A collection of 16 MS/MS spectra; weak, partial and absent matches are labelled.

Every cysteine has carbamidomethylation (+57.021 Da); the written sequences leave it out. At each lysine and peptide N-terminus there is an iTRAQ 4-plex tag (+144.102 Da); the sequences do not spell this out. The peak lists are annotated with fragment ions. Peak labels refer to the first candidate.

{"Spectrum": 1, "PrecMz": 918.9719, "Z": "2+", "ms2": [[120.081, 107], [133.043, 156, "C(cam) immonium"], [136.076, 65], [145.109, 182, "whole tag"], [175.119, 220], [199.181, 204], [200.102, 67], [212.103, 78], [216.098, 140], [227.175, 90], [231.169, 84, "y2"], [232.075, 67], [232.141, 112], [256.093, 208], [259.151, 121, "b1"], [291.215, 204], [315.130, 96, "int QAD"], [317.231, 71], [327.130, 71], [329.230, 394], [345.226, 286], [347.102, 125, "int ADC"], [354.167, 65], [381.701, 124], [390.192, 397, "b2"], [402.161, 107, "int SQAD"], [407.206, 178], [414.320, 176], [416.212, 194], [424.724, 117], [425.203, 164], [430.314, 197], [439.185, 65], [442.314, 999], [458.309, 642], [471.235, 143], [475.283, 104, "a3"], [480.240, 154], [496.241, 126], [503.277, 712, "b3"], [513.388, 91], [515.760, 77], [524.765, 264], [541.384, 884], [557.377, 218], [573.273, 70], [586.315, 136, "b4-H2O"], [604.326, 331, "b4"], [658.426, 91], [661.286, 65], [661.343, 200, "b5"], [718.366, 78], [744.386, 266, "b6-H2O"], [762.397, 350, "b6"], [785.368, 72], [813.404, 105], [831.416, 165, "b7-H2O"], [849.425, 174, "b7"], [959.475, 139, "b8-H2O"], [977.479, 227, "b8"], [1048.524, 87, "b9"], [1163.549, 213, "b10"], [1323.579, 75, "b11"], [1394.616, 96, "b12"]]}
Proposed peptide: NMITGTSQADCAVLIV, very high
Explained intensity: 37%
Order taken from the database: V13-L14, I15-V16

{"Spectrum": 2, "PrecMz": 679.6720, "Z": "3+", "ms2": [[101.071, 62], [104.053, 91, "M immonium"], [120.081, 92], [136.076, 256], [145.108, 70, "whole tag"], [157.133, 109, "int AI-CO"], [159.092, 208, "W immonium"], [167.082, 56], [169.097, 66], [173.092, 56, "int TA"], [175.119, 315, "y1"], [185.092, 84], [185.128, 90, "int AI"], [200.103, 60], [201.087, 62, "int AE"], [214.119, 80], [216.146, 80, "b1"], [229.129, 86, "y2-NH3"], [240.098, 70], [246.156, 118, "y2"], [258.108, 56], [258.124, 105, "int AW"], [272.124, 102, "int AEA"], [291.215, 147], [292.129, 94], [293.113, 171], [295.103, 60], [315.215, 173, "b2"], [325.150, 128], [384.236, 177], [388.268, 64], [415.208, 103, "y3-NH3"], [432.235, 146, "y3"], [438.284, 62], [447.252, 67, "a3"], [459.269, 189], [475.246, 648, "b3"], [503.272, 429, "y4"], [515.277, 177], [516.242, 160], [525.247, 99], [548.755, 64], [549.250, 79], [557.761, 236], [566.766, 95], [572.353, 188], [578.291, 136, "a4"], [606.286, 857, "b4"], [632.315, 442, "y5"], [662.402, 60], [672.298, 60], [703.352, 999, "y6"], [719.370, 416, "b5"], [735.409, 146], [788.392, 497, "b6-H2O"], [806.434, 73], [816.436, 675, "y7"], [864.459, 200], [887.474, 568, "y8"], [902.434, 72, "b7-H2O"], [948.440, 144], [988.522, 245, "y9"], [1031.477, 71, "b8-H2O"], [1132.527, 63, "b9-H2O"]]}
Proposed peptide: AVCMLSNT[Formyl]TAIAEAWAR, low; alternatively AVCMLS[Formyl]NTTAIAEAWAR, very low

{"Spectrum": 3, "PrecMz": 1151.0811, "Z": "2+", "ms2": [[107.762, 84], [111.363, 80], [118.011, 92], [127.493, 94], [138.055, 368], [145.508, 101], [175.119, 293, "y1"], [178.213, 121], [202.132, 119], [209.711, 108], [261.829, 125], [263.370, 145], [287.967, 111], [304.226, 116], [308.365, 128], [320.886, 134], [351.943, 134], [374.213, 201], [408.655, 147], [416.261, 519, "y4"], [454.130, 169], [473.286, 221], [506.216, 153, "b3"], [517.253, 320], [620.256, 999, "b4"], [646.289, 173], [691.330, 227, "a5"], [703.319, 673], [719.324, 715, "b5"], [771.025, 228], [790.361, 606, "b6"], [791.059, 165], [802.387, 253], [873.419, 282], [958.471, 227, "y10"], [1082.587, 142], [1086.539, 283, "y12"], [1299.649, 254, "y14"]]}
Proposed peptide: SNCNVAVINVGAPAAGMN[Deamidated]AAVR, high
Explained intensity: 46%
Order taken from the database: S1-C3, V7-I8, N9-V10, G11-A12, P13-N18, A19-V21

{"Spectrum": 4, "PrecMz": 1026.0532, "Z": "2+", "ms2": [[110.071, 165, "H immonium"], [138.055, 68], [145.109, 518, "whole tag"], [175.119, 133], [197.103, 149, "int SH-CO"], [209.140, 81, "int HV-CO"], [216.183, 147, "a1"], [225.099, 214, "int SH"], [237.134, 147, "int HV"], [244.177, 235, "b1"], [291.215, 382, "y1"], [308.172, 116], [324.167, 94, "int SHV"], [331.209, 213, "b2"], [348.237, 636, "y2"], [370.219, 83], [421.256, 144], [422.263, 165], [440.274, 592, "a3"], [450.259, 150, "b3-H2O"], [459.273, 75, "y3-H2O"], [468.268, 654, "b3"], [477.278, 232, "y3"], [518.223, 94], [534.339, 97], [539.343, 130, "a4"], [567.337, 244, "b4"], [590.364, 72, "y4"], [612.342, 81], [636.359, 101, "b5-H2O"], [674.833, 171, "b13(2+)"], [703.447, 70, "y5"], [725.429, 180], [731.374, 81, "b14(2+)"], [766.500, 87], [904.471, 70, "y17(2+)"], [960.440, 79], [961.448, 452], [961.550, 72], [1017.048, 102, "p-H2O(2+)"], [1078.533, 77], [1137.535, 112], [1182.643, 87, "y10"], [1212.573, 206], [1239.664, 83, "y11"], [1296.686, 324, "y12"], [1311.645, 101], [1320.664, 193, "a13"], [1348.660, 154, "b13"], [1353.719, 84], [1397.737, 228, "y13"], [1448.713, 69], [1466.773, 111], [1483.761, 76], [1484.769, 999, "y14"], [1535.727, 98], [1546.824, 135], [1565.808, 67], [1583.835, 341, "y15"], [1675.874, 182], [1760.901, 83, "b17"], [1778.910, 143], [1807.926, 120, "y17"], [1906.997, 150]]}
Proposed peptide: VSHVSTGGGASLELLEGK + a sodium ion in place of a proton (+21.982 Da) (site open), high

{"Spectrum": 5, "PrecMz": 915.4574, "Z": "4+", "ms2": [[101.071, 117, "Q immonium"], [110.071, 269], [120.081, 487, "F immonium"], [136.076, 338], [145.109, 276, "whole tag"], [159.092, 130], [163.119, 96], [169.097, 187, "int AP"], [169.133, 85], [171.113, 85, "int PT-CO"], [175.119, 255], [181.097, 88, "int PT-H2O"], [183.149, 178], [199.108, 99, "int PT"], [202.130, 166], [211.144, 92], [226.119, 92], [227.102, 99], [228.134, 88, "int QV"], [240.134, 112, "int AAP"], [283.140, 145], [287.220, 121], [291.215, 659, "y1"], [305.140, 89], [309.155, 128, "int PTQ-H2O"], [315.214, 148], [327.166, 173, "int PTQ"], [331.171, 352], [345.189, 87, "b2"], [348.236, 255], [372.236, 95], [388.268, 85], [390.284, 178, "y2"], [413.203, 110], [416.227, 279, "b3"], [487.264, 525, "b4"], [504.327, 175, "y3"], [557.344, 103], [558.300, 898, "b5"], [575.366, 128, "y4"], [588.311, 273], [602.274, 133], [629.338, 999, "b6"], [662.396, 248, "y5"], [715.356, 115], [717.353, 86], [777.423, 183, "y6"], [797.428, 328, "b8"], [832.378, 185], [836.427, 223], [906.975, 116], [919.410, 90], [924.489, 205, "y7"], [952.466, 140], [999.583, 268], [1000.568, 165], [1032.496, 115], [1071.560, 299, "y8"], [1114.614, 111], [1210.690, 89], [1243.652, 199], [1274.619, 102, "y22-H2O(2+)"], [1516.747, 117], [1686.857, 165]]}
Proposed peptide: AEAAAAPAPAAGP[Oxidation]GQMSFTFASPTQVFFDSANVK, low; alternatively AEAAAAPAPAAGPGQM[Oxidation]SFTFASPTQVFFDSANVK, very low

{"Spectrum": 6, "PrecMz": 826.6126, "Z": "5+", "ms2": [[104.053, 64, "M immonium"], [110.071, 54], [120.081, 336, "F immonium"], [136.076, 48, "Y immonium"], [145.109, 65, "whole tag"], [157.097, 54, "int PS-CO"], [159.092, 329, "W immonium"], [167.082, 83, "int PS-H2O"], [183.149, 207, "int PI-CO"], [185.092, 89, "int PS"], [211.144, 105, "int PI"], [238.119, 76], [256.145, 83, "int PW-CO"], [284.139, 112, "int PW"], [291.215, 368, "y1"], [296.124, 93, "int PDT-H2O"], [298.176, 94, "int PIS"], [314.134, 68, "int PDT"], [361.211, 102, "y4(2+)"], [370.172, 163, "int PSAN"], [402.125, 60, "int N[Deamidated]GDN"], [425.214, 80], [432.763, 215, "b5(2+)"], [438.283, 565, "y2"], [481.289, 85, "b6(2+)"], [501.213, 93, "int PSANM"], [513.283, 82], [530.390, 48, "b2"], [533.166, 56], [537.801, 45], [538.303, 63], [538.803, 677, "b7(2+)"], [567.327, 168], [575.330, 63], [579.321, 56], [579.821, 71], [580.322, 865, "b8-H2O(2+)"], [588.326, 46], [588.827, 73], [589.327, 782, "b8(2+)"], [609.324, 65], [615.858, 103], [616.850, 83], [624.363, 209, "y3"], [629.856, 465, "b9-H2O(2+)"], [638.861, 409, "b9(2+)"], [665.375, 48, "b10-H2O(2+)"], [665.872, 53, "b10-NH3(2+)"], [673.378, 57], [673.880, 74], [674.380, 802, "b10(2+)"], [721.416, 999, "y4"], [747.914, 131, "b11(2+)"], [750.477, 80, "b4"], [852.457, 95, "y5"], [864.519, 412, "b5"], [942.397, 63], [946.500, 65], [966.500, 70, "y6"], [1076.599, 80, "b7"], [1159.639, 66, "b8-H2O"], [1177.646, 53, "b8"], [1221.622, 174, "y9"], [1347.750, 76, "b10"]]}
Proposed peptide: KIGYNPDTVAFVPISGWN[Deamidated]GDNMLEPSANMPWFK, moderate; alternatively KIGYNPDTVAFVPISGWNGDN[Deamidated]MLEPSANMPWFK, very low

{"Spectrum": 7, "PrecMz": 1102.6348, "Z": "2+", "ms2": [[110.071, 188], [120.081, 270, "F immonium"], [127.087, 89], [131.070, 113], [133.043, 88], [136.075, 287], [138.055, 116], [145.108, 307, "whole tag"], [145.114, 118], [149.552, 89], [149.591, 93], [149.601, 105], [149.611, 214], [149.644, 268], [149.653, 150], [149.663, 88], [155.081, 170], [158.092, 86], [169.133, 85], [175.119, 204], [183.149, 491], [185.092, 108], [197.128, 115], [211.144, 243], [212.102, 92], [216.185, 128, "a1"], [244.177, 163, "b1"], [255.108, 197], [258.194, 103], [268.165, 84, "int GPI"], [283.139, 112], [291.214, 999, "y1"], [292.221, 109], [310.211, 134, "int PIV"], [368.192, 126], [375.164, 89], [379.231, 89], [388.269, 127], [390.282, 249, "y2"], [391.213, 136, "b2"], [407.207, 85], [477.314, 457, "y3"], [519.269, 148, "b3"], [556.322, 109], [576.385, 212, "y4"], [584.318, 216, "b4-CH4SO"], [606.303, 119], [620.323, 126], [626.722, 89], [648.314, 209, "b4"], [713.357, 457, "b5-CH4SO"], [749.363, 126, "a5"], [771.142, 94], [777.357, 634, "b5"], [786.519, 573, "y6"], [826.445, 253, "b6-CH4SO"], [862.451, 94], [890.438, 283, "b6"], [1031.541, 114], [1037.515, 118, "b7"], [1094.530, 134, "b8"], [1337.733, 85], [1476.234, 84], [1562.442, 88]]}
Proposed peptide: VM[Oxidation]QEEIFGPILPIVSVK picked at isotope +1, very high
Explained intensity: 53%
Order taken from the database: P9-L11, P12-I13

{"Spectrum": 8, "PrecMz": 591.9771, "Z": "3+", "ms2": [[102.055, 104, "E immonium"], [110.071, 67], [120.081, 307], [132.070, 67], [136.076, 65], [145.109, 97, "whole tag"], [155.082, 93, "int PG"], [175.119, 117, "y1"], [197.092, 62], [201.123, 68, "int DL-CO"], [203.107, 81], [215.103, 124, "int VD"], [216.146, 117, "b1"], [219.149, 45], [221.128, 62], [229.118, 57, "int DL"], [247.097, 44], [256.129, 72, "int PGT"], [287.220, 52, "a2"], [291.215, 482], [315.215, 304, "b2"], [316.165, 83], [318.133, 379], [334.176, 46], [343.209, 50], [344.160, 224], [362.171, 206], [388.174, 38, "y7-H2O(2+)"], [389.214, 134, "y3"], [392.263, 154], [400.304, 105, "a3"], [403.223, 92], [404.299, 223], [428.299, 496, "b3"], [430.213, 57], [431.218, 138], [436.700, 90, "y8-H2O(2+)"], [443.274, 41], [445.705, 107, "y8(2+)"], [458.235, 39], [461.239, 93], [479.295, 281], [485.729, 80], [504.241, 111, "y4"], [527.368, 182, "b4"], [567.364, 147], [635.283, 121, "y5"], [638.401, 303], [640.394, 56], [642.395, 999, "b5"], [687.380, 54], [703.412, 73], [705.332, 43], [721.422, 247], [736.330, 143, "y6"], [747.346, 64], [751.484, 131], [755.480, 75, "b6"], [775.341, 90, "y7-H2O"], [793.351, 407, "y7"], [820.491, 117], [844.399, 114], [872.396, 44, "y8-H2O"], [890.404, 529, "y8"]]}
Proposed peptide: AVLVDLEPGTMDS[Formyl]VR, high
Explained intensity: 50%
Order taken from the database: S13-V14

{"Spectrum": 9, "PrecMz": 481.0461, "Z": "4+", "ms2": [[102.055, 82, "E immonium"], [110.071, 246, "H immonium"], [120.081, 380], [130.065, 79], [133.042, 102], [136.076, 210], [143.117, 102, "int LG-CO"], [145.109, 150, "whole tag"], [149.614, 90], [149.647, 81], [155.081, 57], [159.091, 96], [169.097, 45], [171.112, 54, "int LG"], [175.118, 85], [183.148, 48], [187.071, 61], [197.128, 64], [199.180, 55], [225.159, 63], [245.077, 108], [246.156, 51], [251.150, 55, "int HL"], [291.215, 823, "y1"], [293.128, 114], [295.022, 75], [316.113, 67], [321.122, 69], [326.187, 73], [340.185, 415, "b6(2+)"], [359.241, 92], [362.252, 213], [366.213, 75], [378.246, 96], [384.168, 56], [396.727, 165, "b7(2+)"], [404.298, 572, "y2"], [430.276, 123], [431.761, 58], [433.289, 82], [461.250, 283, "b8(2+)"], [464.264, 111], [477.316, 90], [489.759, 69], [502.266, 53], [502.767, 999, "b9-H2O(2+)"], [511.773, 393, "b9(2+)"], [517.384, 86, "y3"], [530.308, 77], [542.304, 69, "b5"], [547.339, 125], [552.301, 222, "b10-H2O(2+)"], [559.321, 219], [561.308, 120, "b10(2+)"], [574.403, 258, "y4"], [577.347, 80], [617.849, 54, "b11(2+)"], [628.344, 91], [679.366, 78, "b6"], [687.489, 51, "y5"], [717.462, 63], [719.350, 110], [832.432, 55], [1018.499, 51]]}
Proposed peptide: S[Dehydrated]ALSGHLETVILGLLK, low; alternatively SALS[Dehydrated]GHLETVILGLLK, low

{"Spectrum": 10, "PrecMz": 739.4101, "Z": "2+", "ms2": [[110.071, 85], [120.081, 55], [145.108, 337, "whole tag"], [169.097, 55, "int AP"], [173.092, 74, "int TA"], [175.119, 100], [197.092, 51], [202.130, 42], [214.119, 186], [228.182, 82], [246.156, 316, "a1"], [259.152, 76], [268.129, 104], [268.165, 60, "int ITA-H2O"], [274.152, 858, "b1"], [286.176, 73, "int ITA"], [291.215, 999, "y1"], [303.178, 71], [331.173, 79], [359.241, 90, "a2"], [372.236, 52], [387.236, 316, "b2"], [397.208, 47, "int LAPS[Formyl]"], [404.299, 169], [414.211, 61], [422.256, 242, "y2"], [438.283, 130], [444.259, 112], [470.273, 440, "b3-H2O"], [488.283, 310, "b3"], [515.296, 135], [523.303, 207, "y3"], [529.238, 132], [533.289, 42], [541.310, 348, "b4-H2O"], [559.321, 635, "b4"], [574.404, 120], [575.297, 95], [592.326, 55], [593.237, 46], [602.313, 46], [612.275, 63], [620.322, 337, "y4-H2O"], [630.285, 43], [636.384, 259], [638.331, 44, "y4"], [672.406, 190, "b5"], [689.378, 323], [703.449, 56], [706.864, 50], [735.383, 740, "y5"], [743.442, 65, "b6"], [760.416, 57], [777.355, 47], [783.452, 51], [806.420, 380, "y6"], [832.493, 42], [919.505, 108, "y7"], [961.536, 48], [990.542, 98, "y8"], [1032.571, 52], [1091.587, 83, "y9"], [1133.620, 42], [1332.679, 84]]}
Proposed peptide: EITALAPS[Formyl]TMK, high
Explained intensity: 69%
Order taken from the database: none

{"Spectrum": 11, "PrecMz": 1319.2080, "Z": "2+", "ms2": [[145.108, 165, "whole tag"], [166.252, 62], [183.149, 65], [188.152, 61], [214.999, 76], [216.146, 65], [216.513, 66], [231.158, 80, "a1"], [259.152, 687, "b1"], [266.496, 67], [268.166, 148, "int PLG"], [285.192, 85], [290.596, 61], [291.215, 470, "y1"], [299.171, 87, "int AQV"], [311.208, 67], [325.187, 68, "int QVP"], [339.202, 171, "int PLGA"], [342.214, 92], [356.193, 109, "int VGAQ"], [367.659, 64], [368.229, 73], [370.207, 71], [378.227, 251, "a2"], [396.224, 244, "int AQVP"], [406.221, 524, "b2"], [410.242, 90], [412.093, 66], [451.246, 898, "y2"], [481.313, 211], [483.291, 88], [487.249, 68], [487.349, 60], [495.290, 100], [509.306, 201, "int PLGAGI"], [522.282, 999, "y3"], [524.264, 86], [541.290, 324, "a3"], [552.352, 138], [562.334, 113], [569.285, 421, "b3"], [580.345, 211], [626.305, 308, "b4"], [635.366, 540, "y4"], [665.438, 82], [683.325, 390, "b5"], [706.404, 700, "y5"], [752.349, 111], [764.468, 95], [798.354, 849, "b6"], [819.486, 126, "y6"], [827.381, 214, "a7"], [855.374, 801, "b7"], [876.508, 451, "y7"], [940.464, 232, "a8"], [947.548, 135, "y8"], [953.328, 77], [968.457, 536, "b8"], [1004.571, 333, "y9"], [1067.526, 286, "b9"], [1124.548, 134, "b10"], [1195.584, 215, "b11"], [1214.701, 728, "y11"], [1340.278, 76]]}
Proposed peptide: NFYGGN[Deamidated]GIVGAQVPLGAGIALACK picked at isotope +1, high
Explained intensity: 83%
Order taken from the database: Q12-V13, P14-L15

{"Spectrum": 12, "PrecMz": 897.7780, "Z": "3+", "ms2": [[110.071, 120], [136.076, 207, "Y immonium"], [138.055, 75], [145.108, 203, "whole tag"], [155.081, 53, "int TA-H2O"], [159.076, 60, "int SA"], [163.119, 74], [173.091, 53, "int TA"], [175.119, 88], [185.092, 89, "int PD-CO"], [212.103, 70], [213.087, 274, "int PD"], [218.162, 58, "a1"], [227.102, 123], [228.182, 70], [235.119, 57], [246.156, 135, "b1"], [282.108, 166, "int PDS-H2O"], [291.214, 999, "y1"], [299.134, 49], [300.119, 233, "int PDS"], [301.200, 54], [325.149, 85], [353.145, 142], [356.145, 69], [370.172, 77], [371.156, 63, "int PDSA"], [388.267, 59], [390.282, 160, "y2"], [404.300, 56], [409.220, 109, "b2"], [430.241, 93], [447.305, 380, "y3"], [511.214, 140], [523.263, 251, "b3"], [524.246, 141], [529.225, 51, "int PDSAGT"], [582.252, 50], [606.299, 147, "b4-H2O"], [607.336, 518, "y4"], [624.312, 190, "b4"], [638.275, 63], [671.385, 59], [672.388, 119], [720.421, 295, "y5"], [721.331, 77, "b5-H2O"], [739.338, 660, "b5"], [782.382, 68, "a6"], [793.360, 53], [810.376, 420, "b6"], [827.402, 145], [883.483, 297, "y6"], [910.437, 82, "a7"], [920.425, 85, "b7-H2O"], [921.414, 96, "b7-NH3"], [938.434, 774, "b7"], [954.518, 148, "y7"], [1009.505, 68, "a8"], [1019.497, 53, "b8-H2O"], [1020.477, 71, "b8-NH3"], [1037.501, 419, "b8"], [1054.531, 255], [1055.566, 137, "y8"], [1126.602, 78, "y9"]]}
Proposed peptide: TYNTN[Deamidated]AQVPDSAGTATAYLCGVK, very high
Explained intensity: 78%
Order taken from the database: P9-T14

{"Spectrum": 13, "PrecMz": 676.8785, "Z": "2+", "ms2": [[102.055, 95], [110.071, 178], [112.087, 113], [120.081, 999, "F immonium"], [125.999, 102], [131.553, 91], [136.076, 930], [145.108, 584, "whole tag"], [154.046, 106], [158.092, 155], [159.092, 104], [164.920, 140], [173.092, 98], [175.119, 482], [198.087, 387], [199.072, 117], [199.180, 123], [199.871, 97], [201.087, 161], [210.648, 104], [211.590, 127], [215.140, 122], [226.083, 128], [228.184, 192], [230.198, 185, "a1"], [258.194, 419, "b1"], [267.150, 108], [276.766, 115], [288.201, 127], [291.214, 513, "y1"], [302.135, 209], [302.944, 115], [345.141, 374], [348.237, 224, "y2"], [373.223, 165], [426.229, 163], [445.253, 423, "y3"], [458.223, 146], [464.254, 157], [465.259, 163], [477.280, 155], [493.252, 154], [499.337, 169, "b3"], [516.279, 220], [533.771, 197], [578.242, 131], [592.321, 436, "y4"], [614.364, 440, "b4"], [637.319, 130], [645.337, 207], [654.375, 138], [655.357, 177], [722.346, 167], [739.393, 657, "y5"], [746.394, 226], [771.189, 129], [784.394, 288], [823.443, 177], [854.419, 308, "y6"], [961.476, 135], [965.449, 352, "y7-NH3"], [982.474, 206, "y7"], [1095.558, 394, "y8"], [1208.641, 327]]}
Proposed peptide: LLQDFFN[Ammonia-loss]GK, moderate

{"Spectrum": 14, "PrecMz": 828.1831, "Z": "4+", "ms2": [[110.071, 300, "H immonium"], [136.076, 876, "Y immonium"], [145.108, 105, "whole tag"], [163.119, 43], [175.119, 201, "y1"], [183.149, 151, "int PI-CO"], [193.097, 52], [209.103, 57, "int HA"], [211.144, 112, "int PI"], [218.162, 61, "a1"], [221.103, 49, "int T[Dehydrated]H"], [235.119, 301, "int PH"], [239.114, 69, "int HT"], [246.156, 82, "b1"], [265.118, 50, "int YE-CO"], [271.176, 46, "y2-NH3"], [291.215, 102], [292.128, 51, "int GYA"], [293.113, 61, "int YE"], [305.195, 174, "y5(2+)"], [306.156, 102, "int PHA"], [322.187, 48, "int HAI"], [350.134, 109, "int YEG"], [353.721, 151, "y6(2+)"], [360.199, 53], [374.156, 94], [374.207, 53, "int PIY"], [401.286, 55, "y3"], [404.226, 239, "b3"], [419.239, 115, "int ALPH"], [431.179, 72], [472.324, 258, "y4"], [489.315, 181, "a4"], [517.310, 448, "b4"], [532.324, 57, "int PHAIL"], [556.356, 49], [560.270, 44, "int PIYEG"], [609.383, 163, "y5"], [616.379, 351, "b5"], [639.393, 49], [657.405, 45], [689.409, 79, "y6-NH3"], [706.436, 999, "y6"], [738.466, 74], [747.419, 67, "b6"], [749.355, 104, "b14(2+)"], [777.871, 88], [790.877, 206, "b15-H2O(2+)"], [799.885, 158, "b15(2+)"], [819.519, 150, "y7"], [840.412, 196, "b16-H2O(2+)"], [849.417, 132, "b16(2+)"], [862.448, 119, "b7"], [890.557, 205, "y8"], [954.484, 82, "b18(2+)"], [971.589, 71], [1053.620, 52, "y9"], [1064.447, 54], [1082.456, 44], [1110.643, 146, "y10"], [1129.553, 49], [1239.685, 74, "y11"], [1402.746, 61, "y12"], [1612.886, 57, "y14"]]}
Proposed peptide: TTGIVMDSGDGVT[Dehydrated]HTVPIYEGYALPHAILR, very low; alternatively TTGIVMDSGD[Dehydrated]GVTHTVPIYEGYALPHAILR, very low; alternatively TTGIVMDS[Dehydrated]GDGVTHTVPIYEGYALPHAILR, very low; alternatively TTGIVMDSGDGVTHT[Dehydrated]VPIYEGYALPHAILR, very low

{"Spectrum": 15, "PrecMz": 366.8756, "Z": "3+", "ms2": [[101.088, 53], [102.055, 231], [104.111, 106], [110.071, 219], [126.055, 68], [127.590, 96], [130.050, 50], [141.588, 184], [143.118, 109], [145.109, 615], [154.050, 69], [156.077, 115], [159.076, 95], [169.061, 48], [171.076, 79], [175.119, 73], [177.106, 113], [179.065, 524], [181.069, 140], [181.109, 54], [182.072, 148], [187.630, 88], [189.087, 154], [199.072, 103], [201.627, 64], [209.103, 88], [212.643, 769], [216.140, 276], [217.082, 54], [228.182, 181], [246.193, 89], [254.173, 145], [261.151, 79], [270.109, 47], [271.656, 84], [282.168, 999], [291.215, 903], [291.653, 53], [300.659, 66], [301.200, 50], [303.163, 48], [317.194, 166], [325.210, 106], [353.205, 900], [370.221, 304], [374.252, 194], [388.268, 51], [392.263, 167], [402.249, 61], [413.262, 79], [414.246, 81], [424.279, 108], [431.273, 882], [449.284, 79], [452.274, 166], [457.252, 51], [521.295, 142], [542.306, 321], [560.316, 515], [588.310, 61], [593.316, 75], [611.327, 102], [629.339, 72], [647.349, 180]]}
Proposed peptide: no reliable match

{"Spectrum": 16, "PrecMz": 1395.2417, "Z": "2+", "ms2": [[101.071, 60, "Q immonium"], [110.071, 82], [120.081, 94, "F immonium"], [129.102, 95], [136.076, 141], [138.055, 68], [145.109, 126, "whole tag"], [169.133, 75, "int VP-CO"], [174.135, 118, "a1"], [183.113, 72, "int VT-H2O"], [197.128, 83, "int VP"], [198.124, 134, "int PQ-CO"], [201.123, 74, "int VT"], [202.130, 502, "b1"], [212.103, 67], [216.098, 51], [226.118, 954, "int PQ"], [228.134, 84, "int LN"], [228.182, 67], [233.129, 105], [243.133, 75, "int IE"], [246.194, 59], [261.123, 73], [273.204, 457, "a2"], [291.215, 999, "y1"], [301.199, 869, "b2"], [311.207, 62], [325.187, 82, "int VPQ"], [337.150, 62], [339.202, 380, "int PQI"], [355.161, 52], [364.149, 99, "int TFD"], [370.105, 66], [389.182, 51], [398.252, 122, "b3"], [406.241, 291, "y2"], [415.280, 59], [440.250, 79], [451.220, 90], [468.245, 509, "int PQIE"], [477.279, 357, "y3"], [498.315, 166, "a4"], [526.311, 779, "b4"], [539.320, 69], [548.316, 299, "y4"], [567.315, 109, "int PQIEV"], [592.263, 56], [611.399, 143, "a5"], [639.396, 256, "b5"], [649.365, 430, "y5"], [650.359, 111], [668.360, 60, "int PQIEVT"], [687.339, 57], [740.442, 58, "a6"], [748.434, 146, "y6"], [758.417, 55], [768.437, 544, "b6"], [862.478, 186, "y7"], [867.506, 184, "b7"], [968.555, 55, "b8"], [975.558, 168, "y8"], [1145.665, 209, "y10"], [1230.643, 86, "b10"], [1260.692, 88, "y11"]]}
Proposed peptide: GVPQIEVTFDIDAN[Deamidated]GILNVTAADK, high
Explained intensity: 86%
Order taken from the database: F9-D10, I11-A13, G15-I16

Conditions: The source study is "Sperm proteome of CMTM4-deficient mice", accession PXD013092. Sample: Mus musculus. The sample: material: sperm; itraq mix: Cmtm4 knockout and wild type. The proteins had been digested by trypsin. The data come from Q Exactive.